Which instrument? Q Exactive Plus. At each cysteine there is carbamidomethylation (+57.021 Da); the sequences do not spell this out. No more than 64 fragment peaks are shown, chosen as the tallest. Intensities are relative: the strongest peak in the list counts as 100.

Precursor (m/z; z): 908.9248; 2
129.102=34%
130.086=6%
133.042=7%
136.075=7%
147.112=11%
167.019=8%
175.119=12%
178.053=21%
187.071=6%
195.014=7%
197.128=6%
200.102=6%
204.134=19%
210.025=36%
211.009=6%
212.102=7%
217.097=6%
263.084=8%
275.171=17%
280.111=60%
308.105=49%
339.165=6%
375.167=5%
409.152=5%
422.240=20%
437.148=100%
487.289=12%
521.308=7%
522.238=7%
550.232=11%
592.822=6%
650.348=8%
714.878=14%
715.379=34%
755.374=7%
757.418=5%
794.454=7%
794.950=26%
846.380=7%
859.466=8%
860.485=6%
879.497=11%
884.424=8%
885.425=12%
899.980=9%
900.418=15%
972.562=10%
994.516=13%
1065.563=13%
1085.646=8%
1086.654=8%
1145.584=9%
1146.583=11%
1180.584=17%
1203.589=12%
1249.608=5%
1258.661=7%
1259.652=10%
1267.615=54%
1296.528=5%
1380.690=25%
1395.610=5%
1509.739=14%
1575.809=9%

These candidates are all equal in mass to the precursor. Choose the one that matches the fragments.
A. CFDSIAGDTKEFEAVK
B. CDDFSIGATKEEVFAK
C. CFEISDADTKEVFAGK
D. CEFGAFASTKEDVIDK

C - CFEISDADTKEVFAGK.

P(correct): 99%
Peak annotations: 129.102 = y1-H2O, 130.086 = y1-NH3, 133.042 = a1, 147.112 = y1, 187.071 = internal-DA, 204.134 = y2, 275.171 = y3, 280.111 = a2, 308.105 = b2, 409.152 = a3, 422.240 = y4, 437.148 = b3, 521.308 = y5, 522.238 = a4, 550.232 = b4, 650.348 = y6, 755.374 = y14++, 879.497 = y8, 900.418 = prec-NH3++, 994.516 = y9, 1065.563 = y10, 1180.584 = y11, 1249.608 = y12-H2O, 1267.615 = y12, 1296.528 = b11, 1380.690 = y13, 1395.610 = b12, 1509.739 = y14